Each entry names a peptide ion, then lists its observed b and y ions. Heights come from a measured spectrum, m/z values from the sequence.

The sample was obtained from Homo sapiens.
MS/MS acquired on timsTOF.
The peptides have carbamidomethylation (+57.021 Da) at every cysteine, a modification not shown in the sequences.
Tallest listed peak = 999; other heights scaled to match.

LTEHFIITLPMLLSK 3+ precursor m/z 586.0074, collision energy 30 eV
344.707	932	y(6)++
347.229	999	y(3)+
460.313	257	y(4)+
481.241	439	b(4)+
628.309	580	b(5)+
688.406	871	y(6)+
741.393	331	b(6)+
771.442	439	y(13)++
801.490	547	y(7)+
854.477	149	b(7)+
902.538	364	y(8)+
955.525	128	b(8)+

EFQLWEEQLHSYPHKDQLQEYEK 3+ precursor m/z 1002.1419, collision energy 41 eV
405.177	644	b(3)+
439.219	470	y(3)+
518.261	840	b(4)+
696.320	449	y(5)+
704.340	304	b(5)+
707.852	384	y(11)++
901.429	340	y(14)++
1086.521	999	y(17)++
1151.043	558	y(18)++
1300.624	398	y(20)++
1364.654	919	y(21)++
1365.135	261	b(21)++

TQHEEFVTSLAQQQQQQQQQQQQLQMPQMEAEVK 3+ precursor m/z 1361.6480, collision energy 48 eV
446.261	732	y(4)+
706.344	651	y(6)+
834.403	511	y(7)+
931.455	569	y(8)+
972.442	639	b(8)+
1059.474	801	b(9)+
1062.496	441	y(9)+
1070.506	953	b(18)++
1100.528	825	y(18)++
1172.558	743	b(10)+
1292.616	987	y(21)++
1356.645	825	y(22)++
1371.654	290	b(12)+
1390.653	999	b(23)++

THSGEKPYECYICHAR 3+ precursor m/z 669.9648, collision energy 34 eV
326.146	418	b(3)+
383.215	537	y(3)+
450.714	354	b(8)++
490.215	438	y(7)++
512.210	497	b(5)+
515.235	290	b(9)++
543.246	999	y(4)+
595.251	517	b(10)++
640.305	537	b(6)+
656.330	266	y(5)+
733.324	374	b(12)++
819.393	344	y(6)+
841.874	472	y(13)++
885.390	905	y(14)++
900.421	118	b(8)+
979.424	379	y(7)+
1029.464	271	b(9)+
1108.466	482	y(8)+
1271.530	202	y(9)+
1352.558	123	b(11)+
1368.582	148	y(10)+

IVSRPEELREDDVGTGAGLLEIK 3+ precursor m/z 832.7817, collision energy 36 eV
260.197	377	y(2)+
341.698	268	b(6)++
372.237	171	y(7)++
389.239	525	y(3)+
456.293	241	b(4)+
502.324	327	y(4)+
540.812	334	b(9)++
605.333	268	b(10)++
615.408	144	y(5)+
662.846	960	b(11)++
672.429	159	y(6)+
682.388	237	b(6)+
720.360	828	b(12)++
743.466	86	y(7)+
769.894	249	b(13)++
798.405	225	b(14)++
800.488	280	y(8)+
811.431	964	b(7)+
843.457	618	y(16)++
848.929	159	b(15)++
877.439	148	b(16)++
901.535	74	y(9)+
907.978	163	y(17)++
912.958	291	b(17)++
924.515	260	b(8)+
941.469	886	b(18)++
958.557	117	y(10)+
998.011	649	b(19)++
1021.026	233	y(19)++
1054.553	602	b(20)++
1057.625	346	y(11)+
1119.074	999	b(21)++
1172.652	175	y(12)+
1175.616	820	b(22)++
1324.686	35	b(11)+

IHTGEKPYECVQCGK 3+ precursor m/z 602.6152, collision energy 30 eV
204.134	446	y(2)+
251.150	361	b(2)+
333.682	429	b(6)++
352.198	542	b(3)+
364.165	310	y(3)+
382.208	508	b(7)++
492.223	813	y(4)+
538.262	457	b(5)+
570.744	593	y(9)++
591.292	181	y(5)+
608.277	581	b(10)++
634.792	892	y(10)++
666.357	130	b(6)+
727.824	226	y(12)++
751.323	807	y(6)+
778.348	999	y(13)++
801.856	660	b(13)++
880.365	288	y(7)+
1043.428	243	y(8)+
1140.481	254	y(9)+

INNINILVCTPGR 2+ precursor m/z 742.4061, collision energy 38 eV
329.193	999	y(3)+
342.177	949	b(3)+
430.241	410	y(4)+
455.261	416	b(4)+
569.304	658	b(5)+
682.388	304	b(6)+
689.340	472	y(6)+
795.472	416	b(7)+
802.424	720	y(7)+
915.508	329	y(8)+
1029.551	521	y(9)+
1142.635	217	y(10)+

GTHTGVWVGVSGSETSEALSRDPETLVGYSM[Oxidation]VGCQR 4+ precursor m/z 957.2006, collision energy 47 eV
427.186	999	y(7)++
448.225	579	b(9)++
520.230	619	y(4)+
553.273	559	b(6)+
586.763	899	y(10)++
619.298	260	y(5)+
739.352	400	b(7)+
766.333	609	y(6)+
838.421	679	b(8)+
853.365	130	y(7)+
895.442	979	b(9)+
928.445	529	b(19)++
942.441	549	y(16)++
1016.429	460	y(8)+
1142.538	509	y(20)++
1172.519	879	y(10)+
1271.096	749	b(25)++
1405.683	669	b(28)++

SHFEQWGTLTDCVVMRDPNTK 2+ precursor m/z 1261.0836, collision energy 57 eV
372.167	663	b(3)+
459.256	999	y(4)+
501.209	200	b(4)+
629.268	490	b(5)+
815.347	736	b(6)+
960.493	381	y(8)+
1219.592	118	y(10)+
1302.575	309	b(11)+
1334.619	563	y(11)+
1435.667	436	y(12)+
1561.674	272	b(13)+

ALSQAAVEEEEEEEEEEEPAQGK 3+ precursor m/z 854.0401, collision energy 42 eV
332.193	300	y(3)+
400.219	320	b(4)+
403.230	719	y(4)+
500.283	999	y(5)+
542.293	380	b(6)+
629.325	450	y(6)+
641.362	569	b(7)+
758.368	490	y(7)+
770.404	939	b(8)+
887.411	909	y(8)+
899.447	370	b(9)+
1016.453	500	y(9)+
1028.490	959	b(10)+
1145.496	100	y(10)+
1274.538	559	y(11)+

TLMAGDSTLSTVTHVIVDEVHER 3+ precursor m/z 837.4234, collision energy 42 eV
215.139	547	b(2)+
304.162	285	y(2)+
417.217	125	b(4)+
441.220	149	y(3)+
540.289	280	y(4)+
589.265	268	b(6)+
616.823	422	y(10)++
669.331	274	y(5)+
716.881	369	y(12)++
777.345	333	b(8)+
784.358	226	y(6)+
810.921	523	y(14)++
883.427	268	y(7)+
917.987	482	y(16)++
961.503	59	y(17)++
996.511	196	y(8)+
1019.016	380	y(18)++
1035.525	458	b(20)++
1047.527	571	y(19)++
1083.045	999	y(20)++
1095.579	232	y(9)+
1148.566	701	y(21)++
1232.638	339	y(10)+
1333.686	351	y(11)+
1432.754	161	y(12)+

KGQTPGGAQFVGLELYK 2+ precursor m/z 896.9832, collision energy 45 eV
310.176	746	y(2)+
415.230	516	b(4)+
423.260	779	y(3)+
512.283	637	b(5)+
552.303	999	y(4)+
626.326	856	b(7)+
821.477	593	y(7)+
972.490	241	b(10)+
1071.558	99	b(11)+
1370.706	417	b(14)+
1378.737	746	y(13)+

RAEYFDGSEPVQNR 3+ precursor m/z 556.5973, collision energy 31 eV
258.648	999	y(4)++
391.677	625	b(6)++
417.220	585	y(3)+
516.289	406	y(4)+
520.251	609	b(4)+
528.225	455	b(9)++
613.342	609	y(5)+
667.320	650	b(5)+
742.384	528	y(6)+
782.347	73	b(6)+
829.416	300	y(7)+
839.368	179	b(7)+
926.400	382	b(8)+
1001.465	447	y(9)+
1055.443	414	b(9)+